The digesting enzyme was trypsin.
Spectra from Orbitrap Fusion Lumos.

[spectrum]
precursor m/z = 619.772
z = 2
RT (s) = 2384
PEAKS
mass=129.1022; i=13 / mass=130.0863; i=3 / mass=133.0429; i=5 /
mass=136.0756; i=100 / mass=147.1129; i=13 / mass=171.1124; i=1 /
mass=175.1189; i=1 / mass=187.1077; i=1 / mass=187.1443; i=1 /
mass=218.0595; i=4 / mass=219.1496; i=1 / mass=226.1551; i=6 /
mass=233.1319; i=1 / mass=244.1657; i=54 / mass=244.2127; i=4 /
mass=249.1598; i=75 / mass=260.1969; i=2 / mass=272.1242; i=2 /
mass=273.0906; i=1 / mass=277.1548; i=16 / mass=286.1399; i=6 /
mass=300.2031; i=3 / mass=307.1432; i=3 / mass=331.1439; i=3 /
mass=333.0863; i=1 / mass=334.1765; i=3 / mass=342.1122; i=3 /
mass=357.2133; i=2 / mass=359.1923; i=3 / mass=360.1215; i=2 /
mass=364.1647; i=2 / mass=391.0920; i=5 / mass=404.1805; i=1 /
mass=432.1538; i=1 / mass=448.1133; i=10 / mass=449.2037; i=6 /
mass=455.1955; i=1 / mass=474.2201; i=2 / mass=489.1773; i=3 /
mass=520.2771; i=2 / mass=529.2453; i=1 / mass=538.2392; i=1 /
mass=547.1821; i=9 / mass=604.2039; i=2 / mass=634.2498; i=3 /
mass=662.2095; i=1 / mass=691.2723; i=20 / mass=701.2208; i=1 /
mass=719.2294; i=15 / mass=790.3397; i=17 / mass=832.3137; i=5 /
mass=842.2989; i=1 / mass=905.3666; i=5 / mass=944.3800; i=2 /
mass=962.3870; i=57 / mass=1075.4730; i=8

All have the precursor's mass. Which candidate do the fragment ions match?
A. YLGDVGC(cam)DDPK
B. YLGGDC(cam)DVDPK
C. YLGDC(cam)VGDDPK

The peptide is YLGDVGC(cam)DDPK (A). Looking at matched b and y ions, we get 14 for A, 9 for B and 12 for C.

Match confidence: 99%
Identified fragments: 129.1022 y(1)-H2O+, 130.0863 y(1)-NH3+, 133.0429 C(cam) immonium, 136.0756 Y immonium, 147.1129 y(1)+, 171.1124 int. LG, 218.0595 int. GC(cam), 226.1551 y(2)-H2O+, 244.1657 y(2)+, 249.1598 a(2)+, 272.1242 int. GDV, 277.1548 b(2)+, 286.1399 int. LGD, 333.0863 int. GC(cam)D, 334.1765 b(3)+, 359.1923 y(3)+, 391.0920 int. C(cam)DD, 432.1538 int. DVGC(cam), 448.1133 int. GC(cam)DD, 449.2037 b(4)+, 474.2201 y(4)+, 538.2392 y(10)++, 634.2498 y(5)+, 691.2723 y(6)+, 790.3397 y(7)+, 905.3666 y(8)+, 944.3800 y(9)-H2O+, 962.3870 y(9)+, 1075.4730 y(10)+